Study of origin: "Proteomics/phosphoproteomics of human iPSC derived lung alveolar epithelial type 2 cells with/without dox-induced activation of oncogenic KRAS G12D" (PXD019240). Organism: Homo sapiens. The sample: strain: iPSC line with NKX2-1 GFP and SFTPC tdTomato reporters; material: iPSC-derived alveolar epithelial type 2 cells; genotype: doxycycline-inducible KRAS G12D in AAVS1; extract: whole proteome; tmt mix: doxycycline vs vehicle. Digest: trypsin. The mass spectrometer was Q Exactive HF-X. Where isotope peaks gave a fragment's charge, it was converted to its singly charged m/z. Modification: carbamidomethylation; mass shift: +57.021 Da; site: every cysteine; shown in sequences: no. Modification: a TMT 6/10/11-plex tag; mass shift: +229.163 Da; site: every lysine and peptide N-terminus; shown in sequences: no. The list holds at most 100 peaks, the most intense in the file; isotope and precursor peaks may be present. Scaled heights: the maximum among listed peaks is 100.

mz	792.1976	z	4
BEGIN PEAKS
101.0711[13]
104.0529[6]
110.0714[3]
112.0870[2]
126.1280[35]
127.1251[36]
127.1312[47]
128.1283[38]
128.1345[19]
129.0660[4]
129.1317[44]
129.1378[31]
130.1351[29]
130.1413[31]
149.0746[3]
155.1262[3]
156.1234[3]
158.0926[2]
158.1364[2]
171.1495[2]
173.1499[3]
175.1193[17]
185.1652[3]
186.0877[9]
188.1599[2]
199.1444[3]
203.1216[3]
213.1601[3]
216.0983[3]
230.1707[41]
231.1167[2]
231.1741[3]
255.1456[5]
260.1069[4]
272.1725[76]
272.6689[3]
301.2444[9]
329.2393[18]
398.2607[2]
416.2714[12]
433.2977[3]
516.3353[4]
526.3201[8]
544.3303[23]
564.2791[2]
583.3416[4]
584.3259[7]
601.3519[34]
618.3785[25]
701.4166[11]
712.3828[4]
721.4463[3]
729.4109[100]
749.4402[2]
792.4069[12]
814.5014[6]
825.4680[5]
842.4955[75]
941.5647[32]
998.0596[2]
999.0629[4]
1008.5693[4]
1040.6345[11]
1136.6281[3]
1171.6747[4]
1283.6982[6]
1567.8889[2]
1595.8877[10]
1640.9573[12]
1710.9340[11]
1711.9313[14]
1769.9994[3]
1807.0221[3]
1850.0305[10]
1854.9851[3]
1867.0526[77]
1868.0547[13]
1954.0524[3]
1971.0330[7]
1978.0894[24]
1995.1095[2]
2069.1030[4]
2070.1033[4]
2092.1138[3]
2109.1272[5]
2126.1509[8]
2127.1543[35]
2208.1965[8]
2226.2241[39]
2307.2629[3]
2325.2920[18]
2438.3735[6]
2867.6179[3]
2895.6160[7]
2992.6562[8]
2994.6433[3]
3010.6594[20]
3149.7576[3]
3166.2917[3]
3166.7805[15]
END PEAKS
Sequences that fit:
1. VSQGQLVVMQPEKFQSKYEPR	0.99
Mods: only the fixed ones | Formula: C134[13C]12H236N33[15N]3O39S | Precursor error: -0.4 ppm | Intensity explained: 78% | Cleavages seen: 18 of 20 | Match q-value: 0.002 | Source protein: Protein disulfide-isomerase A4 (PDIA4, P13667) | Protein positions: 350-370 | Taxon: Homo sapiens | Precursor neutral mass: 3164.761 Da
Identified fragments:
m/z 101.07: Q immonium
m/z 104.05: M immonium
m/z 112.09: R-NH3 immonium
m/z 126.13: reporter ion
m/z 127.13: reporter ion
m/z 127.13: reporter ion
m/z 128.13: reporter ion
m/z 128.13: reporter ion
m/z 129.13: reporter ion
m/z 129.14: reporter ion
m/z 130.14: reporter ion
m/z 130.14: reporter ion
m/z 158.09: y1-NH3
m/z 171.15: VV-CO internal
m/z 175.12: y1
m/z 185.17: LV-CO internal
m/z 186.09: QG internal
m/z 199.14: VV internal
m/z 203.12: VM-CO internal
m/z 213.16: LV internal
m/z 216.10: SQ internal
m/z 230.17: whole tag
m/z 231.12: VM internal
m/z 231.17: whole tag M+1
m/z 255.15: y2-NH3
m/z 260.11: MQ internal
m/z 272.17: y2
m/z 301.24: a1
m/z 329.24: b1
m/z 398.26: b2-H2O
m/z 416.27: b2
m/z 516.34: a3
m/z 526.32: b3-H2O
m/z 544.33: b3
m/z 564.28: y4
m/z 583.34: b4-H2O
m/z 584.33: b4-NH3
m/z 601.35: b4
m/z 701.42: a5
m/z 712.38: b5-NH3
m/z 729.41: b5
m/z 814.50: a6
m/z 825.47: b6-NH3
m/z 842.50: b6
m/z 941.56: b7
m/z 998.06: y12++
m/z 1008.57: y6
m/z 1040.63: b8
m/z 1136.63: y7
m/z 1171.67: b9
m/z 1283.70: y8
m/z 1640.96: y9
m/z 1770.00: y10
m/z 1850.03: y11-NH3
m/z 1867.05: y11
m/z 1868.05: y11 M+1
m/z 1978.09: y12-NH3
m/z 1995.11: y12
m/z 2109.13: y13-NH3
m/z 2126.15: y13
m/z 2208.20: y14-NH3
m/z 2307.26: y15-NH3